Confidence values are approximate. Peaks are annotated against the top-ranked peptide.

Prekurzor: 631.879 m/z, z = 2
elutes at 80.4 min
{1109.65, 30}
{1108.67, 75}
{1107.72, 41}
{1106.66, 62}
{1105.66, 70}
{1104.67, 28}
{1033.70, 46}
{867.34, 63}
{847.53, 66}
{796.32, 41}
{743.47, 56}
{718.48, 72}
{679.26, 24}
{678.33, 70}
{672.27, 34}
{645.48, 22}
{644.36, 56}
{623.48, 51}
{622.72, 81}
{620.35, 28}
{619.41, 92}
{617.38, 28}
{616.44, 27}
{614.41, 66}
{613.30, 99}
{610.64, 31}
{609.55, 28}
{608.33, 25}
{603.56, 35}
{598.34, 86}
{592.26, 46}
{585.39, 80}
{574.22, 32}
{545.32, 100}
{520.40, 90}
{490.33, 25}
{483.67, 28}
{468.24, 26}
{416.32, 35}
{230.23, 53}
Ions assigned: 520.40: y3 | 619.41: y4 | 718.48: y5 | 847.53: y6 | 416.32: b1 | 545.32: b2 | 644.36: b3 | 743.47: b4 | 616.44: a3 | 622.72: p-H2O(2+) | 620.35: y4 iso1 | 645.48: b3 iso1
Rank 1: [TMT6plex]-WEVVGSK[TMT6plex] (95%)
Mods: a TMT 6/10/11-plex tag on the N-terminus and a TMT 6/10/11-plex tag on K7; Chemical formula: C53[13C]8H97N11[15N]2O15; Monoisotopic mass: 1261.7436 Da; Bonds covered: 4 of 6; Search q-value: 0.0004; Protein match: LIM domain-containing protein 1 (LIMD1, Q9UGP4); Observed mass: 1261.743 Da

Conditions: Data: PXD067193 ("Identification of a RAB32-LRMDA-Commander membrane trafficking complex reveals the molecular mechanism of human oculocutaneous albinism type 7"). Derived from Homo sapiens. The proteins underwent trypsin digestion. Spectra were acquired by CID fragmentation. MS2 resolution: low (0.5 m/z tolerance).